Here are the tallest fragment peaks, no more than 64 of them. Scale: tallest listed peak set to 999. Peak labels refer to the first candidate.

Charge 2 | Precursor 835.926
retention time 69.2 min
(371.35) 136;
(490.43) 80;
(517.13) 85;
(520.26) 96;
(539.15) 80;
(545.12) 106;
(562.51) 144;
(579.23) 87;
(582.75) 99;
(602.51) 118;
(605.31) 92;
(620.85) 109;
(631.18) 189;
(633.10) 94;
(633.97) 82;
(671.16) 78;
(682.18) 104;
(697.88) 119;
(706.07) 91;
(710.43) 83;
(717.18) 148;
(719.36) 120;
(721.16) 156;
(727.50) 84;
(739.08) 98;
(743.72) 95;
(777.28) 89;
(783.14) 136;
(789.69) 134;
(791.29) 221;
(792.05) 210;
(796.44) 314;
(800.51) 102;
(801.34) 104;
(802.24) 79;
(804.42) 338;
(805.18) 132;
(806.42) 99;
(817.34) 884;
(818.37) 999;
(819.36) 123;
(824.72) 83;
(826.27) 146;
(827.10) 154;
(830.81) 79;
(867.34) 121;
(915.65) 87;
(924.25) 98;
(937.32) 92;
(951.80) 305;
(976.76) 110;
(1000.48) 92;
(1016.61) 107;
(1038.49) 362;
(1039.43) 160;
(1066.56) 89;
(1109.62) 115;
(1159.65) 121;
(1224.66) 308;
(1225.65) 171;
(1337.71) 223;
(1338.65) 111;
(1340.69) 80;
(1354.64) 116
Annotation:
* 562.51 = b5
* 602.51 = y5
* 605.31 = a6
* 717.18 = y6
* 804.42 = y7
* 827.10 = prec-H2O 2+
* 867.34 = b8
* 951.80 = y8
* 1038.49 = y9
* 1039.43 = y9 M+1
* 1109.62 = y10
* 1224.66 = y11
* 1225.65 = y11 M+1
* 1337.71 = y12
* 1338.65 = y12 M+1
* 1354.64 = b12
Top hit: VYALDASFSDWVVAK - confident
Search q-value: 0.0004 | From protein: Rhodanese domain-containing protein (CHLRE_01g028950v5, A0A2K3E6L6) | Protein positions: 129-143 | Organism: Chlamydomonas reinhardtii | Neutral mass: 1669.837 Da | Stretches of unproven order: V1-A3, W11-V12, V13-K15

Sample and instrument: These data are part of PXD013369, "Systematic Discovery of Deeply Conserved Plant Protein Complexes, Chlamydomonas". Derived from Chlamydomonas reinhardtii. Native lysis (liquid N2 grinding, freeze-thaw, NP40 buffer, sonication) or CelLytic PN nuclear extraction; SEC (BioSep-SEC-s4000) or mixed-bed ion exchange (PolyWAX-PolyWAX-PolyCAT); trypsin digestion (SP3 or in solution); C18 desalting; 75 min topspeed CID LC-MS/MS on Orbitrap Fusion or Fusion Lumos. Sample details: run type: fraction series; material: whole cells; fraction: 50. The proteins underwent trypsin digestion. Fragmentation = CID. MS2 resolution: low (0.5 m/z tolerance).